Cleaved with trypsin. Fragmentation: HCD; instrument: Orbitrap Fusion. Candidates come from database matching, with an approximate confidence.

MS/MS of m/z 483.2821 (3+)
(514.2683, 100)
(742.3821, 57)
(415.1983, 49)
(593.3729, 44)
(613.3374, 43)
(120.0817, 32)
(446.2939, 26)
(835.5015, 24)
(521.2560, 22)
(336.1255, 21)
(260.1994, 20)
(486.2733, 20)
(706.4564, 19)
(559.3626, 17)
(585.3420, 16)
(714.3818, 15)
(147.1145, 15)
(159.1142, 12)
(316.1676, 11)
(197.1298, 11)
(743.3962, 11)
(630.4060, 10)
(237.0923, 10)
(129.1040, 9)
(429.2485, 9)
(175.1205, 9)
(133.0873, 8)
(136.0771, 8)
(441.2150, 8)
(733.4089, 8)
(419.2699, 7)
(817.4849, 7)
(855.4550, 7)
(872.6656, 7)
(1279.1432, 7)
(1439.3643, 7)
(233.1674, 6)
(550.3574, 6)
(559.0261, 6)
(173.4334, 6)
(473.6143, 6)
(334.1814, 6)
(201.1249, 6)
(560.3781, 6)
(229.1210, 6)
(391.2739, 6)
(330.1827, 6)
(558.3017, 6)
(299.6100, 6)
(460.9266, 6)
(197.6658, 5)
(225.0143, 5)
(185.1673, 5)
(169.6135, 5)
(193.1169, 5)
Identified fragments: 147.1145 y1 +K, 260.1994 y2 +L, 593.3729 y5 +FSV, 706.4564 y6 +I, 835.5015 y7 +E, 415.1983 b3 +REE, 514.2683 b4 +V, 613.3374 b5 +V, 742.3821 b6 +E, 129.1040 y1-H2O, 817.4849 y7-H2O, 486.2733 a4, 585.3420 a5, 714.3818 a6, 201.1249 int(EV-CO), 229.1210 int(EV), 316.1676 int(FSV-H2O), 334.1814 int(FSV), 120.0817 immonium F
Potential peptides:
1. REEVVEIFSVLK: almost certain, 99%
Modified residues: none
Formula: C66H110N16O20
Explained intensity: 61%
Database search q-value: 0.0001
Precursor neutral mass: 1446.824 Da